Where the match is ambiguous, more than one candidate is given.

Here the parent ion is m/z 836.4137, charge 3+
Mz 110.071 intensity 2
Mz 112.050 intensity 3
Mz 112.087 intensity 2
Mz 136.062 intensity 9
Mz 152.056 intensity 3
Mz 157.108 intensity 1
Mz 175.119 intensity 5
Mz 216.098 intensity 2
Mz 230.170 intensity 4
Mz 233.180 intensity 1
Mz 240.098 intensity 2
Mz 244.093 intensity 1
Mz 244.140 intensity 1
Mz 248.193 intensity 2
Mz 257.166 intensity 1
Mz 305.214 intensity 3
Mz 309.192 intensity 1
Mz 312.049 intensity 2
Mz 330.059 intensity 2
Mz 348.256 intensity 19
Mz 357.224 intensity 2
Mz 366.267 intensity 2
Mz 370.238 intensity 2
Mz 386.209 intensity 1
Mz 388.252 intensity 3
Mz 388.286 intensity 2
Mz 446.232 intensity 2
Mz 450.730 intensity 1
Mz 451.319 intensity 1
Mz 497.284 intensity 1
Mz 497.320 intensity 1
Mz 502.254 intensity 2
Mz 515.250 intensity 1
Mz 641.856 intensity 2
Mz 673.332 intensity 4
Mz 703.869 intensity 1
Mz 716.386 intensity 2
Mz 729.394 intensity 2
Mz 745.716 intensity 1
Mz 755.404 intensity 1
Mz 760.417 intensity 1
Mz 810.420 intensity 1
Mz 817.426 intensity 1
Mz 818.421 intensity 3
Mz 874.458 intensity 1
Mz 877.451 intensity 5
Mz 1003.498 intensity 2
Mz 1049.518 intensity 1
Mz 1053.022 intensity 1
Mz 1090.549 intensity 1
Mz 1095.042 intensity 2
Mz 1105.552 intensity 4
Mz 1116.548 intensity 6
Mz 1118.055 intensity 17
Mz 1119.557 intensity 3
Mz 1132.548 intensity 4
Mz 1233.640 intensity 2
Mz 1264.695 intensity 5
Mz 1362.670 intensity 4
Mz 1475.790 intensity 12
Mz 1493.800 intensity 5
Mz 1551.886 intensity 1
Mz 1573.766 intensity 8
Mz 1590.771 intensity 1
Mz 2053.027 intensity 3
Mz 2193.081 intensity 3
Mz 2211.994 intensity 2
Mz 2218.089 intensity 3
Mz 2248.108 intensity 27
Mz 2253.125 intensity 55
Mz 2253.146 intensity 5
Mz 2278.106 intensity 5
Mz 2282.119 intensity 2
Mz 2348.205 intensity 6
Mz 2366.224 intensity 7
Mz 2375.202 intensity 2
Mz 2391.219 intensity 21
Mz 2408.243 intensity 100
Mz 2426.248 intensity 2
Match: [TMTpro]-K[TMTpro]QQEEEEEEERLS[Phospho]R
Confidence: 0.90
Other possibilities: none found
Theoretical neutral mass: 2506.2198 Da
Error: -0.2 ppm
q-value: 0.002
Protein: Chromogranin-A (Chga, P10354)
Taxon: Rattus norvegicus
Order taken from the database: K1-Q3, E8-R11, L12-S13
Peak identities:
| m/z | ion |
|---|---|
| 112.087 | imm(R-NH3) |
| 157.108 | y1-H2O |
| 175.119 | y1 |
| 244.140 | y2-H3PO4 |
| 257.166 | y4-H3PO4²⁺ |
| 305.214 | cleaved tag |
| 357.224 | y3-H3PO4 |
| 386.209 | y6-H3PO4²⁺ |
| 450.730 | y7-H3PO4²⁺ |
| 497.320 | b3²⁺ |
| 515.250 | y8-H3PO4²⁺ |
| 755.404 | b7²⁺ |
| 1118.055 | b13-H3PO4²⁺ |
| 2053.027 | b11 |

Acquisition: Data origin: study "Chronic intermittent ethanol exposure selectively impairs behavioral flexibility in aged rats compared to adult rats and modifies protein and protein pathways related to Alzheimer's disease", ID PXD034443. The analysed material came from Rattus norvegicus. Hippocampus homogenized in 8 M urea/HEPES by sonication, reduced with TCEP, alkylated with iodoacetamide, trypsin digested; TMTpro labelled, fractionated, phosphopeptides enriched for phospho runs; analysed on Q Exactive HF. Sample details: material: hippocampus; time: aged (70 weeks old at start); extract: phosphopeptide enrichment; tmt mix: ethanol gavage and water gavage rats; fraction: 11. Digestion of the proteins employed trypsin. Tandem mass spectra were obtained on Q Exactive HF.